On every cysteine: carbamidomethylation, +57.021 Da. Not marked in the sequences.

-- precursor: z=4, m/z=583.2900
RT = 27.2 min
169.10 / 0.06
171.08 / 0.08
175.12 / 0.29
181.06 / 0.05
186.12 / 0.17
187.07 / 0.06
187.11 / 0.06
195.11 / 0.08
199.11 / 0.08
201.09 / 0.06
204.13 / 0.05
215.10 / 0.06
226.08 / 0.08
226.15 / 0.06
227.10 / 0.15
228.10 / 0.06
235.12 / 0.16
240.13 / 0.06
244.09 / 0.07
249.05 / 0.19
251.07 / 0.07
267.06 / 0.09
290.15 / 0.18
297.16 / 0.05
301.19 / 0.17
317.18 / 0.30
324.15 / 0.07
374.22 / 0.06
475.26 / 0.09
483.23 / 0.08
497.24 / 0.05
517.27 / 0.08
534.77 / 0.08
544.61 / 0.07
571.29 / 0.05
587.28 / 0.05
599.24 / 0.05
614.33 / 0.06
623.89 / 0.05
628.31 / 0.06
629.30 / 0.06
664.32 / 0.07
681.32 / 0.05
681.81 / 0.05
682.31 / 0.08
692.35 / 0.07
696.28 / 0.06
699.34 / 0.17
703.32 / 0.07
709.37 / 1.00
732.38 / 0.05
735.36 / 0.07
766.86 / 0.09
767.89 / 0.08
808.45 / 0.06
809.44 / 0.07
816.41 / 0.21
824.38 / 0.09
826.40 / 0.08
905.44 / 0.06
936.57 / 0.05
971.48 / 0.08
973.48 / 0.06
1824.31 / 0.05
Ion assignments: 175.12: y1 +R, 374.22: y3 +AQ, 475.26: y4 +T, 709.37: y6 +PH, 808.45: y7 +V, 767.89: y13 2+, 816.41: y14 2+ +P, 544.61: y14 3+, 186.12: b2 +GK, 628.31: b6, 699.34: b7 +A, 692.35: y6-NH3, 517.27: y9-H2O 2+, 169.10: b2-NH3, 297.16: b3-H2O, 483.23: b5-NH3, 681.32: b7-H2O, 682.31: b7-NH3, 195.11: internal-PP, 199.11: internal-PE-CO, 201.09: internal-EA, 227.10: internal-PE, 235.12: internal-PH, 244.09: internal-QD, 324.15: internal-PPE, 696.28: internal-PPEEQD
Candidate: GKEANQAPPEEQDKVPHTAQR
Match probability: 0.90
PTMs: none
Theoretical neutral mass: 2329.1411 Da
Intensity explained: 53%
Cleavages seen: 9 of 20
Source protein: Alpha-N-acetylgalactosaminide alpha-2,6-sialyltransferase 1 (ST6GALNAC1, Q9NSC7)
Location: 101-121
Organism: Homo sapiens
Measured neutral mass: 2329.131 Da

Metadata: Sampled organism(s): Homo sapiens. Sample conditions: material: colon mucosa biopsy (sigmoid); clinical group: healthy control; method: nanoLC C18, Q Exactive Plus, positive DDA, label-free. Digested with trypsin. Dissociation method: HCD.